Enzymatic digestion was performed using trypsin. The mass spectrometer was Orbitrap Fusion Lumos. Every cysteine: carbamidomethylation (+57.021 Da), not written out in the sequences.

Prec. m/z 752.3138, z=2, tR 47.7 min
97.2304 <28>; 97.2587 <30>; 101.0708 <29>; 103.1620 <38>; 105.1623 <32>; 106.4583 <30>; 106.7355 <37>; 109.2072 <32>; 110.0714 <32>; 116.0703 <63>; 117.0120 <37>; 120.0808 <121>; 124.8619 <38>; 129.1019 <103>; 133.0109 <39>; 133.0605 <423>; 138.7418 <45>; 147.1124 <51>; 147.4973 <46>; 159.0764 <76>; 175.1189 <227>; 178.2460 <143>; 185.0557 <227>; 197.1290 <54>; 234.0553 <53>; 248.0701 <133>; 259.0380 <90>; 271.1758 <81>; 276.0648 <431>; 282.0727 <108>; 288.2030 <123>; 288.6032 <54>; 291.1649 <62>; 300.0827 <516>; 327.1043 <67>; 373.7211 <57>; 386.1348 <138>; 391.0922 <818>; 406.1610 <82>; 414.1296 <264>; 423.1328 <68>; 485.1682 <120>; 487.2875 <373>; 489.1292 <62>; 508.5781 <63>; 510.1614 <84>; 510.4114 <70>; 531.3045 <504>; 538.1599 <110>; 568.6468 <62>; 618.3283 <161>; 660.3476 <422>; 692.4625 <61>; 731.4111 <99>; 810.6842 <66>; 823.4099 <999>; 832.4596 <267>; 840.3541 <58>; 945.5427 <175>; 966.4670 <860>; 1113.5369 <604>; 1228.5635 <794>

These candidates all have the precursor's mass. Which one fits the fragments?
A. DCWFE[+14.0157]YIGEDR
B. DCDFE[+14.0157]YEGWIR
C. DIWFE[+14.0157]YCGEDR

Result: B, DCDFE[+14.0157]YEGWIR. Matching the b and y ions to the spectrum gives 3 for A, 11 for B and 1 for C.

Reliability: highly likely, 90%
Peak identities: y_6 = 823.41 | y_7 = 966.47 | b_3 = 391.09 | y_9 = 1228.56 | y_8 = 1113.54 | y_4 = 531.30 | b_2 = 276.06 | y_5 = 660.35 | y_1 = 175.12 | a_2 = 248.07 | y_2 = 288.20 | immonium F = 120.08 | b_4 = 538.16 | a_4 = 510.16 | int DFE[+14.0157] = 406.16 | y_2-NH3 = 271.18 | int CDF = 423.13